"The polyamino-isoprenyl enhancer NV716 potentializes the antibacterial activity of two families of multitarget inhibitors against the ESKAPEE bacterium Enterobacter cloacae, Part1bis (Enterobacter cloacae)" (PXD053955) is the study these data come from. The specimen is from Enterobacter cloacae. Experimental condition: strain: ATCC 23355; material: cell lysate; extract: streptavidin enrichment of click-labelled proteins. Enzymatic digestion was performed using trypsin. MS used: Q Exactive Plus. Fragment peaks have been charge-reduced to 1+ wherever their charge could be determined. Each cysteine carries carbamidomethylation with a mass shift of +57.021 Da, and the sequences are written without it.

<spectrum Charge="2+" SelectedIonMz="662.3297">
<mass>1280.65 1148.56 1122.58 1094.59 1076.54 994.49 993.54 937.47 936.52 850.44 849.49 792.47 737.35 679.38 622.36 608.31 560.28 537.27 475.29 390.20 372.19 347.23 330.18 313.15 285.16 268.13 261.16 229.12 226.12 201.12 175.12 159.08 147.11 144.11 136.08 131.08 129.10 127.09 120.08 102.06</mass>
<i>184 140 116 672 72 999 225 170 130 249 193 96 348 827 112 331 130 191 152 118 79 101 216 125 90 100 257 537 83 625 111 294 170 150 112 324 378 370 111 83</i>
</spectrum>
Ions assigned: 102.06 imm(E) | 120.08 imm(F) | 129.10 y1-H2O | 131.08 a2 | 147.11 y1 | 159.08 b2 | 201.12 int. SL | 261.16 y2 | 285.16 b6-H2O++ | 313.15 b3-NH3 | 330.18 b3 | 372.19 y3-H2O | 390.20 y3 | 537.27 y4 | 608.31 y5 | 737.35 y6 | 850.44 y7 | 937.47 y8 | 994.49 y9 | 1148.56 y10-NH3
ID: SAK(+43.01)GSLEAFENK
P(correct): 90%
Molecular formula: C56H90N16O21
Share of listed intensity explained: 54%
Cleavages seen: 10 of 11
Species: Enterobacter cloacae
Precursor neutral mass: 1322.645 Da
Residues whose order the peaks leave open: S1-A2